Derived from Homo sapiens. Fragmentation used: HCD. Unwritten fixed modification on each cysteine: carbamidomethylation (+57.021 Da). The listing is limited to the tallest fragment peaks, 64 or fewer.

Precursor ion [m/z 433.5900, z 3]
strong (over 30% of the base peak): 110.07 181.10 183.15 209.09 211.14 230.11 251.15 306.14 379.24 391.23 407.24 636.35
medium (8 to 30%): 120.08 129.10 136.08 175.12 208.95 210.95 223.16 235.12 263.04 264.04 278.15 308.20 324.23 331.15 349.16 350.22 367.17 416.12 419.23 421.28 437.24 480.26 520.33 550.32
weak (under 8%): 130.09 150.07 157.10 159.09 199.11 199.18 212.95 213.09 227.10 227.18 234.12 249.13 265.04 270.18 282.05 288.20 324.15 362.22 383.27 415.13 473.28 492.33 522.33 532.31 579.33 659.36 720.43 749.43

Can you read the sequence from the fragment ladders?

The 3+ precursor ion, m/z 433.5900, has neutral mass 1297.748 Da.

Reading from the C-terminal end, the y series starts at water plus a proton (19.018):
y2 230.11: +211.09 = a gap that may be N + P (this step gives no order)
y3 367.17: +137.06 = H
y4 480.26: +113.09 = L/I
y5 579.33: +99.07 = V
y6 636.35: +57.02 = G
y7 749.43: +113.08 = L/I
Delta (MH+ - last y): 549.33 = an open gap

The b ions, taken from the N-terminus, build up from a proton (1.007):
b2 227.10: +226.09 = a gap that may be E + P (this step gives no order)
b3 324.15: +97.05 = P
b4 437.24: +113.09 = L/I
b5 550.32: +113.08 = L/I
b7 720.43: +170.11 = a gap that may be A + V, or G + L/I (this step gives no order)

Sequence with mass gaps: [gap 226.09]PLLLGVLH[gap 211.09]. Read L as L or I.

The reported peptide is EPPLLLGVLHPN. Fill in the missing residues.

Gap 226.09 -> EP (226.095)
Gap 211.09 -> PN (211.096)
Total: 1297.739 Da calculated, 1297.748 Da from the precursor.

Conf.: probable
Matched peaks: 230.11 y2, 209.09 b2-H2O, 110.07 imm. H, 306.14 b3-H2O, 407.24 internal GVLH, 636.35 y6, 550.32 b5, 419.23 b4-H2O, 480.26 y4, 324.23 internal PLL, 367.17 y3, 349.16 y3-H2O, 437.24 b4, 350.22 internal VLH, 308.20 internal PPL, 421.28 internal PPLL, 199.11 a2, 749.43 y7, 213.09 y2-NH3, 579.33 y5, 270.18 internal LGV, 532.31 b5-H2O, 522.33 a5, 720.43 b7, 227.10 b2, 324.15 b3, 383.27 internal LLGV